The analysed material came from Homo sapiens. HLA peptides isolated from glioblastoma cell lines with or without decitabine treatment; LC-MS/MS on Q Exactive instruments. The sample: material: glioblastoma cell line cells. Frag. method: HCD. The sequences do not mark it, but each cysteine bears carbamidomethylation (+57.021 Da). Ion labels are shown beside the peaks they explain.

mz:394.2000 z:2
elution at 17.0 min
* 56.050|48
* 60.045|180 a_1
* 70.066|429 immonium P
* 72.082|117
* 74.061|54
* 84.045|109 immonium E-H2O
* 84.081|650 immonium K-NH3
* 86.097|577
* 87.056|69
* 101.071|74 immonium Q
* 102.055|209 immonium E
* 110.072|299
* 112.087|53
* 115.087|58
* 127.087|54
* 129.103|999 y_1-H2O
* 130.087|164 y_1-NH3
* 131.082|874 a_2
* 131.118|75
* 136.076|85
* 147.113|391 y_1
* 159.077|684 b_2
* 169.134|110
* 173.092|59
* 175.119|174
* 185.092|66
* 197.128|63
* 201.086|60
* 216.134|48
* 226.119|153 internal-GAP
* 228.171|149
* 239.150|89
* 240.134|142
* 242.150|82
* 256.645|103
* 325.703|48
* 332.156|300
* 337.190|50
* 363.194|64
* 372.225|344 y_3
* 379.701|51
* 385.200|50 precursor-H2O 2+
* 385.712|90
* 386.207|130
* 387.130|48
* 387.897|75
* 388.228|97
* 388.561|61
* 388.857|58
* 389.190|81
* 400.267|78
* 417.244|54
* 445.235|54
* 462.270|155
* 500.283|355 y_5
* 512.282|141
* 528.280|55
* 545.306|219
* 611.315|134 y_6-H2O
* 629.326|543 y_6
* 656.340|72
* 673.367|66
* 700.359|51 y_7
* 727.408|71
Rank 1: SAEGAPQK, 99%
Elemental formula: C32H54N10O13 | Cleavages seen: 5 of 7 | Protein match: Phosphatidylinositol 5-phosphate 4-kinase type-2 gamma (PIP4K2C, Q8TBX8) | Location: 358-365 | Species: Homo sapiens | Measured neutral mass: 786.385 Da